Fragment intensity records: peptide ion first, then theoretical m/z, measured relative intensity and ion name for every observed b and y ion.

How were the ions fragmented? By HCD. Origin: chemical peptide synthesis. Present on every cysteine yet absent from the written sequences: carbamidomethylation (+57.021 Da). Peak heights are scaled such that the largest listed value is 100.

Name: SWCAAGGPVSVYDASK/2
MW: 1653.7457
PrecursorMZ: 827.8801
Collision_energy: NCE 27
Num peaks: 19
147.113 3 y(1)+
234.145 8 y(2)+
274.119 34 b(2)+
305.182 5 y(3)+
420.209 10 y(4)+
434.149 24 b(3)+
505.186 15 b(4)+
576.224 6 b(5)+
583.272 22 y(5)+
682.341 11 y(6)+
690.266 2 b(7)+
691.324 19 y(14)++
769.373 23 y(7)+
965.494 44 y(9)+
1022.515 38 y(10)+
1079.537 100 y(11)+
1150.574 68 y(12)+
1221.611 49 y(13)+
1381.642 27 y(14)+

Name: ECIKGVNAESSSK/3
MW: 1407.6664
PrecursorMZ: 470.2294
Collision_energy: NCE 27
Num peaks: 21
147.113 12 y(1)+
161.092 1 y(3)++
204.608 4 y(4)++
234.145 14 y(2)+
290.081 6 b(2)+
304.648 6 y(6)++
321.177 35 y(3)+
361.669 6 y(7)++
408.209 100 y(4)+
436.718 1 b(8)++
501.240 2 b(9)++
503.762 38 y(10)++
531.260 1 b(4)+
537.251 64 y(5)+
560.304 41 y(11)++
588.272 1 b(11)++
588.281 1 b(5)+
608.289 59 y(6)+
640.319 17 y(12)++
722.332 36 y(7)+
878.421 16 y(9)+

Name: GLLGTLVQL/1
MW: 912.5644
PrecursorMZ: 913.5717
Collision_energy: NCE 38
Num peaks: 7
132.102 11 y(1)+
171.113 81 b(2)+
260.160 38 y(2)+
284.197 100 b(3)+
341.218 44 b(4)+
442.266 57 b(5)+
555.350 12 b(6)+

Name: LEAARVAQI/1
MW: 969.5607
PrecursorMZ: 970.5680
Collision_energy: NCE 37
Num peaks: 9
243.134 31 b(2)+
314.171 25 b(3)+
385.208 7 b(4)+
541.309 23 b(5)+
640.378 5 b(6)+
711.415 9 b(7)+
728.441 24 y(7)+
839.473 7 b(8)+
857.484 100 y(8)+

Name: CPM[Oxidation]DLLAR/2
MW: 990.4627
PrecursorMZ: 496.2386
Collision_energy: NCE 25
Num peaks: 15
175.119 15 y(1)+
246.156 26 y(2)+
258.091 14 b(2)+
359.240 33 y(3)+
367.697 13 y(6)++
405.126 4 b(3)+
416.223 100 y(7)++
472.324 23 y(4)+
520.153 5 b(4)+
587.351 33 y(5)+
633.237 4 b(5)+
734.387 34 y(6)+
746.321 5 b(6)+
817.358 2 b(7)+
831.439 13 y(7)+

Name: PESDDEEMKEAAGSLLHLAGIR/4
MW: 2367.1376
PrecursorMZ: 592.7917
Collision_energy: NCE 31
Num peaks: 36
175.119 14 y(1)+
227.103 39 b(2)+
314.135 5 b(3)+
333.706 51 y(6)++
345.224 12 y(3)+
390.248 10 y(7)++
416.262 44 y(4)+
429.162 8 b(4)+
479.284 22 y(14)+++
518.817 12 y(10)++
522.964 23 y(15)+++
529.346 51 y(5)+
544.189 14 b(5)+
554.335 24 y(11)++
565.979 5 y(16)+++
589.854 35 y(12)++
595.730 10 b(10)++
608.993 6 y(17)+++
613.940 26 b(17)+++
631.248 8 b(11)++
647.335 16 y(18)+++
654.375 46 y(13)++
666.405 48 y(6)+
673.231 7 b(6)+
675.314 7 b(19)+++
685.677 12 y(19)+++
714.688 100 y(20)+++
718.423 24 y(14)++
738.793 8 b(14)++
757.702 47 y(21)+++
779.489 18 y(7)+
783.943 12 y(15)++
795.335 8 b(15)++
802.274 21 b(7)+
851.877 5 b(16)++
933.314 11 b(8)+

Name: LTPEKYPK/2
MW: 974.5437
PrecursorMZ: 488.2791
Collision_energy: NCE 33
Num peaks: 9
147.113 10 y(1)+
215.139 27 b(2)+
244.166 13 y(2)+
381.213 100 y(6)++
407.229 8 y(3)+
431.737 11 y(7)++
535.324 8 y(4)+
664.366 7 y(5)+
761.419 59 y(6)+

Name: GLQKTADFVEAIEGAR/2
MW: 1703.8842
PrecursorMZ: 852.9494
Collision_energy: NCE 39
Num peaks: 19
171.113 40 b(2)+
175.119 60 y(1)+
246.156 5 y(2)+
299.171 18 b(3)+
303.178 80 y(3)+
427.266 3 b(4)+
432.220 20 y(4)+
528.314 14 b(5)+
545.304 13 y(5)+
616.341 64 y(6)+
703.867 3 y(13)++
745.384 37 y(7)+
844.452 42 y(8)+
991.521 98 y(9)+
1106.548 53 y(10)+
1160.595 3 b(11)+
1177.585 76 y(11)+
1278.632 100 y(12)+
1406.727 28 y(13)+

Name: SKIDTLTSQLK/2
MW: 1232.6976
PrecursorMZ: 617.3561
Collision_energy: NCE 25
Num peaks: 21
147.113 6 y(1)+
216.134 57 b(2)+
260.197 5 y(2)+
329.218 26 b(3)+
388.255 2 y(3)+
444.245 14 b(4)+
475.287 8 y(4)+
487.761 1 b(9)++
544.303 1 b(10)++
545.293 5 b(5)+
573.840 12 y(10)++
576.335 16 y(5)+
658.377 7 b(6)+
689.419 12 y(6)+
759.425 4 b(7)+
790.467 23 y(7)+
846.457 2 b(8)+
905.494 65 y(8)+
974.515 6 b(9)+
1018.578 100 y(9)+
1087.599 7 b(10)+

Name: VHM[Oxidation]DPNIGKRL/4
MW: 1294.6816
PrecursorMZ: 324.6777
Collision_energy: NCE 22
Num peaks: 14
192.589 6 b(3)++
237.135 22 b(2)+
237.163 5 y(4)++
250.102 21 b(4)++
266.505 21 y(7)+++
293.705 11 y(5)++
350.727 23 y(6)++
384.170 16 b(3)+
399.253 100 y(7)++
399.545 49 y(10)+++
456.767 10 y(8)++
473.319 30 y(4)+
499.197 25 b(4)+
586.404 11 y(5)+

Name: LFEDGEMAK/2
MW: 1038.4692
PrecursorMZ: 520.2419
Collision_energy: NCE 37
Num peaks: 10
147.113 34 y(1)+
218.150 55 y(2)+
261.160 31 b(2)+
349.190 73 y(3)+
390.202 2 b(3)+
478.233 10 y(4)+
535.254 71 y(5)+
650.281 61 y(6)+
779.324 100 y(7)+
926.392 47 y(8)+

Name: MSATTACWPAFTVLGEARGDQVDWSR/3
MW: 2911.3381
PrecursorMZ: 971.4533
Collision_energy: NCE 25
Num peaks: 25
175.119 2 y(1)+
219.080 4 b(2)+
290.117 4 b(3)+
391.165 6 b(4)+
448.230 8 y(3)+
492.212 2 b(5)+
563.249 3 b(6)+
563.257 3 y(4)+
595.289 1 y(10)++
723.280 2 b(7)+
744.863 2 y(13)++
790.384 5 y(6)+
794.397 2 y(14)++
844.921 4 y(15)++
909.359 4 b(8)+
918.455 3 y(16)++
953.974 4 y(17)++
1002.500 100 y(18)++
1095.540 42 y(19)++
1175.551 47 b(22)++
1175.555 47 y(20)++
1211.074 33 y(21)++
1261.598 25 y(22)++
1312.122 9 y(23)++
1347.640 3 y(24)++

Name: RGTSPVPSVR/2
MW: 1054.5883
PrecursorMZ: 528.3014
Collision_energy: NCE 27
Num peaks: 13
175.119 100 y(1)+
274.187 6 y(2)+
402.210 10 b(4)+
441.246 50 b(9)++
458.272 8 y(4)+
499.262 11 b(5)+
598.331 90 b(6)+
654.393 14 y(6)+
741.425 10 y(7)+
782.416 16 b(8)+
842.473 6 y(8)+
881.484 64 b(9)+
899.495 36 y(9)+